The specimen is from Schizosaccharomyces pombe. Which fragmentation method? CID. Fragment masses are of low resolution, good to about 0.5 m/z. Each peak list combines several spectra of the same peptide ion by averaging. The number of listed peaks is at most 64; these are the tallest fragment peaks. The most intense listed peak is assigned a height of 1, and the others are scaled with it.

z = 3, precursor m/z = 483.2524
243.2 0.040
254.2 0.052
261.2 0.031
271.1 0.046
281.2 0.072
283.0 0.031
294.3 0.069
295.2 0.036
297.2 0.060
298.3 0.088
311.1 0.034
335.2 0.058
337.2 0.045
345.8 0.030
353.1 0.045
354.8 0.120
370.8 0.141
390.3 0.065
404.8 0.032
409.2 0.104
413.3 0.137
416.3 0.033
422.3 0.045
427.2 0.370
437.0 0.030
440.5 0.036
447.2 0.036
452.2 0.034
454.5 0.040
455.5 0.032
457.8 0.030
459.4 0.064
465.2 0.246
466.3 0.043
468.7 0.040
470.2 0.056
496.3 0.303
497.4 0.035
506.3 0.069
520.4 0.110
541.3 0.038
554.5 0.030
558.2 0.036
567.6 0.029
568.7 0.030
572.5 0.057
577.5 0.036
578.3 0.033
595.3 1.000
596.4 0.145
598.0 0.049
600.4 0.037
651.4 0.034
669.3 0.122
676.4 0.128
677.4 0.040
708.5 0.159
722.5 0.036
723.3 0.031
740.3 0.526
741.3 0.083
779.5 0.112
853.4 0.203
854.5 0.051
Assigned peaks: b3 at 254.2 | y2 at 294.3 | y5^2 at 298.3 | y6^2 at 354.8 | b8^2 at 370.8 | y3 at 409.2 | b9^2 at 427.2 | b5 at 470.2 | y4 at 496.3 | y4 iso1 at 497.4 | b11^2 at 520.4 | b6 at 541.3 | y5 at 595.3 | y5 iso1 at 596.4 | b7 at 669.3 | y6 at 708.5 | b8 at 740.3 | b8 iso1 at 741.3 | y7 at 779.5 | b9 at 853.4 | b9 iso1 at 854.5
Candidates:
1) GPVSEAQAIVSDFK (prob. 0.99)
Calculated monoisotopic mass: 1446.7355 Da; Matched intensity: 64%; Cleavages seen: 9 of 13; Source protein: Probable coatomer subunit zeta (ret3, O74891); Taxon: Schizosaccharomyces pombe